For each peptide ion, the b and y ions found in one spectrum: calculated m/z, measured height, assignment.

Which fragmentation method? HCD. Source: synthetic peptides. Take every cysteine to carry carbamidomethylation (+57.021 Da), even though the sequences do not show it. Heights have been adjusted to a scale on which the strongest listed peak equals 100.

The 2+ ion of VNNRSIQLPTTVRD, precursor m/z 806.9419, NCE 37
(214.119, 23) <b2>
(290.146, 23) <y2>
(389.214, 14) <y3>
(406.722, 14) <b7^2+>
(463.264, 14) <b8^2+>
(484.263, 27) <b4>
(490.262, 14) <y4>
(643.365, 9) <y11^2+>
(684.379, 18) <b6>
(688.362, 100) <y6>
(700.386, 14) <y12^2+>
(740.423, 55) <b13^2+>
(801.446, 41) <y7>
(812.437, 50) <b7>
(925.521, 82) <b8>
(929.505, 45) <y8>
(1042.589, 23) <y9>
(1123.622, 14) <b10>
(1129.621, 59) <y10>
(1224.670, 14) <b11>

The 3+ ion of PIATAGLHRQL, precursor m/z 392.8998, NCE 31
(132.102, 5) <y1>
(211.144, 18) <b2>
(277.164, 30) <y4^2+>
(282.181, 6) <b3>
(333.706, 13) <y5^2+>
(362.217, 27) <y6^2+>
(383.229, 5) <b4>
(397.735, 31) <y7^2+>
(416.262, 46) <y3>
(448.259, 40) <y8^2+>
(454.266, 3) <b5>
(483.778, 29) <y9^2+>
(511.287, 5) <b6>
(540.320, 6) <y10^2+>
(553.320, 100) <y4>
(666.405, 19) <y5>
(723.426, 86) <y6>
(794.463, 86) <y7>
(895.511, 41) <y8>
(966.548, 22) <y9>

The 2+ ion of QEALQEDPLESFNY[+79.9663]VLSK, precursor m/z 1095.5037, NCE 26
(147.113, 7) <y1>
(234.145, 40) <y2>
(258.108, 32) <b2>
(329.146, 34) <b3>
(347.229, 31) <y3>
(442.230, 35) <b4>
(446.297, 30) <y4>
(570.288, 10) <b5>
(689.327, 8) <y5>
(699.331, 13) <b6>
(814.358, 44) <b7>
(950.438, 14) <y7>
(966.953, 11) <y16^2+>
(1037.470, 53) <y8>
(1166.513, 15) <y9>
(1376.650, 100) <y11>
(1491.677, 36) <y12>

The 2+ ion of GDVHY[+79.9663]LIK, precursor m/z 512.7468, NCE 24
(147.113, 31) <y1>
(173.056, 2) <b2>
(260.197, 6) <y2>
(272.124, 2) <b3>
(373.281, 3) <y3>
(377.188, 35) <y5^2+>
(409.183, 9) <b4>
(426.723, 100) <y6^2+>
(484.236, 7) <y7^2+>
(616.311, 24) <y4>
(652.213, 8) <b5>
(753.370, 26) <y5>
(765.297, 30) <b6>
(852.438, 3) <y6>
(878.381, 39) <b7>

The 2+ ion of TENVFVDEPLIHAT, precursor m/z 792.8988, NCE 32
(231.098, 66) <b2>
(328.162, 67) <y3>
(345.140, 100) <b3>
(441.246, 16) <y4>
(444.209, 36) <b4>
(591.277, 10) <b5>
(651.382, 43) <y6>
(690.346, 5) <b6>
(780.425, 11) <y7>
(895.452, 31) <y8>
(994.520, 30) <y9>
(1141.589, 45) <y10>
(1240.657, 6) <y11>
(1354.700, 4) <y12>

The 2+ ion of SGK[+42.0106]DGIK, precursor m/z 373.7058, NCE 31
(145.061, 31) <b2>
(147.113, 81) <y1>
(260.197, 11) <y2>
(301.679, 14) <y5^2+>
(315.166, 30) <b3>
(317.218, 69) <y3>
(330.190, 9) <y6^2+>
(430.193, 6) <b4>
(432.245, 77) <y4>
(487.215, 6) <b5>
(600.299, 1) <b6>
(602.351, 58) <y5>
(659.372, 100) <y6>

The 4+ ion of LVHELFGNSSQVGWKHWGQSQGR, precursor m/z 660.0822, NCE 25
(350.219, 18) <b3>
(409.699, 9) <y7^2+>
(542.775, 9) <b10^2+>
(547.606, 9) <y14^3+>
(592.345, 18) <b5>
(606.804, 18) <b11^2+>
(632.311, 27) <y6>
(633.638, 9) <y17^3+>
(635.315, 18) <y10^2+>
(656.338, 64) <b12^2+>
(663.826, 100) <y11^2+>
(682.661, 18) <y18^3+>
(713.360, 64) <y12^2+>
(720.356, 18) <y19^3+>
(739.414, 9) <b6>
(763.370, 18) <y20^3+>
(777.390, 27) <y13^2+>
(777.889, 27) <b14^2+>
(809.056, 27) <y21^3+>
(820.906, 18) <y14^2+>
(910.478, 9) <b8>

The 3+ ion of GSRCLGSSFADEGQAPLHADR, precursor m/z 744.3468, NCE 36
(175.119, 32) <y1>
(249.625, 17) <y4^2+>
(290.146, 7) <y2>
(301.162, 4) <b3>
(306.167, 3) <y5^2+>
(354.693, 15) <y6^2+>
(361.183, 22) <y3>
(390.212, 8) <y7^2+>
(482.752, 4) <y9^2+>
(498.242, 32) <y4>
(547.273, 3) <y10^2+>
(569.751, 3) <b11^2+>
(574.277, 9) <b5>
(611.326, 12) <y5>
(631.298, 12) <b6>
(708.379, 100) <y6>
(718.330, 7) <b7>
(779.416, 36) <y7>
(805.362, 26) <b8>
(907.474, 12) <y8>
(952.431, 13) <b9>
(964.496, 28) <y9>
(1023.468, 16) <b10>
(1093.538, 10) <y10>
(1138.495, 31) <b11>
(1208.565, 10) <y11>
(1267.537, 7) <b12>
(1279.603, 8) <y12>
(1324.559, 5) <b13>
(1523.654, 4) <b15>